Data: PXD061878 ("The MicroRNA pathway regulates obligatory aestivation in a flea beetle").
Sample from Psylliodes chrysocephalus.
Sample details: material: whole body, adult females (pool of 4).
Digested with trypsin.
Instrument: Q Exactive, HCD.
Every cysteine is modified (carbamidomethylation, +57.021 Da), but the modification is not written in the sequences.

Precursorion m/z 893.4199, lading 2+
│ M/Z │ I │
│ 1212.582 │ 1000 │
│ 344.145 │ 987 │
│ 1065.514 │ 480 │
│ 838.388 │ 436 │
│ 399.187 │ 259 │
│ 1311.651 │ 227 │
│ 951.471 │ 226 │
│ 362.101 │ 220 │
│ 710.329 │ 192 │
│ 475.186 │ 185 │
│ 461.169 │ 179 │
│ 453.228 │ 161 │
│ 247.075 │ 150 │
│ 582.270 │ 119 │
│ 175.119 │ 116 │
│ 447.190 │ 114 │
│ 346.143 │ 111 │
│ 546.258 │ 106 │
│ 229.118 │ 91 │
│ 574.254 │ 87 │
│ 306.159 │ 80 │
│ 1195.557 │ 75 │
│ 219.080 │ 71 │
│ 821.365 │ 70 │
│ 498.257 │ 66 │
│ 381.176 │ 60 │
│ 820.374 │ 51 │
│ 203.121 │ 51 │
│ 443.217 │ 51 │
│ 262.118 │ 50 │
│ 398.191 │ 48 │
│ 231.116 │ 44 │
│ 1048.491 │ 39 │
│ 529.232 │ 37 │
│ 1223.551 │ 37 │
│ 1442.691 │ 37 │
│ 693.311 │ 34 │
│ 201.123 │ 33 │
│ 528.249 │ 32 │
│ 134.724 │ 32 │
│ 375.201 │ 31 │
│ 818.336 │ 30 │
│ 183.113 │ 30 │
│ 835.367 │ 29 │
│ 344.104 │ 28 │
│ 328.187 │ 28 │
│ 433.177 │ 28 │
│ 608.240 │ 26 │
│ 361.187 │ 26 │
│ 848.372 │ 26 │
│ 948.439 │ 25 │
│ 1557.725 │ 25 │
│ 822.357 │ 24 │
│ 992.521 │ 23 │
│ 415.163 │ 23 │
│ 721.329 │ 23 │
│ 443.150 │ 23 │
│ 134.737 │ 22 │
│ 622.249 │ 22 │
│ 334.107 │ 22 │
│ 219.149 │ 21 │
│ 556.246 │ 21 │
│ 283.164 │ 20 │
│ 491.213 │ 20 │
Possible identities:
- LDDMVFNIQQEFMR (very high)
Modified residues: none
Chemical formula: C78H120N20O24S2
Calculated mass: 1784.8226 Da
Precursor error: +1.5 ppm
Share of listed intensity explained: 85%
Backbone bonds with an ion: 12 of 13
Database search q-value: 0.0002
Protein match: Mitochondrial-processing peptidase subunit beta (PSYICH_LOCUS8300, A0A9P0CSJ0)
Protein positions: 363-376
Matched peaks: y1 +R (175.119) | y2 +M (306.159) | y3 +F (453.228) | y4 +E (582.270) | y5 +Q (710.329) | y6 +Q (838.388) | y7 +I (951.471) | y8 +N (1065.514) | y9 +F (1212.582) | y10 +V (1311.651) | y11 +M (1442.691) | y12 +D (1557.725) | b2 +LD (229.118) | b3 +D (344.145) | b4 +M (475.186) | b5 +V (574.254) | b6 +F (721.329) | b7 +N (835.367) | y6-18 (820.374) | y6-17 (821.365) | y8-17 (1048.491) | y9-17 (1195.557) | b5-18 (556.246) | b7-17 (818.336) | a2 (201.123) | a4 (447.190) | a5 (546.258) | int MV-28 (203.121) | int DM-28 (219.080) | int MV (231.116) | int DM (247.075) | int FN (262.118) | int DMV (346.143) | int VFN (361.187) | int DDM (362.101) | int FNI (375.201) | int DDMV (461.169)